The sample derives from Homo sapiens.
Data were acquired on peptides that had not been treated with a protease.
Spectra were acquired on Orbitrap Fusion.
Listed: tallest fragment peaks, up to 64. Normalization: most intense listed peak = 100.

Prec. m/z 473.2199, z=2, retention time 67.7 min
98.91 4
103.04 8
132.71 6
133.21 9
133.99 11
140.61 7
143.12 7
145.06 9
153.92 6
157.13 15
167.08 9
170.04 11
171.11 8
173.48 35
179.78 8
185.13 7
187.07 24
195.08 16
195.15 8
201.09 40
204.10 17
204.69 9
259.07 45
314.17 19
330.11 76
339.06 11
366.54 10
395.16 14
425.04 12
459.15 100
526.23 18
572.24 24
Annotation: 204.10 -> y2+ +NA; 259.07 -> b2+ +[Gln->pyro-Glu]-QM[Oxidation]; 330.11 -> b3+ +A; 459.15 -> b4+ +E; 572.24 -> b5+ +I; 187.07 -> y2-NH3+; 195.08 -> b2-CH4SO+; 395.16 -> b4-CH4SO+; 143.12 -> int(AV-CO); 157.13 -> int(IA-CO); 171.11 -> int(AV); 185.13 -> int(IA); 201.09 -> int(AE); 314.17 -> int(AEI)
Possible sequences:
#1 [Gln->pyro-Glu]-QM[Oxidation]AEIAVNA: 99%
Modified residues: cyclisation to pyroglutamate on the N-terminus and oxidation on M2
Precursor error: -2.2 ppm
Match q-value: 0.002
Organism: Homo sapiens
Observed mass: 944.425 Da
Order taken from the database: Q1-M2, A6-V7, N8-A9